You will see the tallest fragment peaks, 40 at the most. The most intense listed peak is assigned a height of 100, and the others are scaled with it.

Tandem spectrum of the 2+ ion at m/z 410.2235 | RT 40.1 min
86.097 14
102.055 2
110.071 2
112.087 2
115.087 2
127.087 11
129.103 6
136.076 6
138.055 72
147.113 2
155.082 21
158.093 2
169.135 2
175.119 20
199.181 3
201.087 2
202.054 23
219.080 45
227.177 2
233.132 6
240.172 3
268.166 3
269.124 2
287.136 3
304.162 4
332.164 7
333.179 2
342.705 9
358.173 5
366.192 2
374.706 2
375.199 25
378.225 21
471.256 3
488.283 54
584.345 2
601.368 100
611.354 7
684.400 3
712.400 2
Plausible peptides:
* AM(ox)IIAER (confidence 99%)
Modifications: oxidation on M2
Formula: C34H62N10O11S
Mass error: +0.5 ppm
Explained intensity: 70%
Backbone bonds with an ion: 6 of 6
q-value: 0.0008
Fragment assignments:
* 175.119 = y1
* 304.162 = y2
* 375.199 = y3
* 488.283 = y4
* 601.368 = y5
* 374.706 = y6(2+)
* 219.080 = b2
* 332.164 = b3
* 158.093 = y1-NH3
* 287.136 = y2-NH3
* 358.173 = y3-NH3
* 471.256 = y4-NH3
* 584.345 = y5-NH3
* 342.705 = y6-CH4SO(2+)
* 366.192 = y6-NH3(2+)
* 155.082 = b2-CH4SO
* 268.166 = b3-CH4SO
* 378.225 = precursor-CH4SO(2+)
* 199.181 = internal-II-CO
* 201.087 = internal-AE
* 227.177 = internal-II
* 86.097 = imm(L/I)
* 102.055 = imm(E)
* 112.087 = imm(R-NH3)

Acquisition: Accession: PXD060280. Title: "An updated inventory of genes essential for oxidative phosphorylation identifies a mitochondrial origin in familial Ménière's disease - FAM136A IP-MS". In terms of species, the sample is from Homo sapiens. For digestion, trypsin was used. Instrument: Orbitrap Exploris 480; fragmentation: HCD.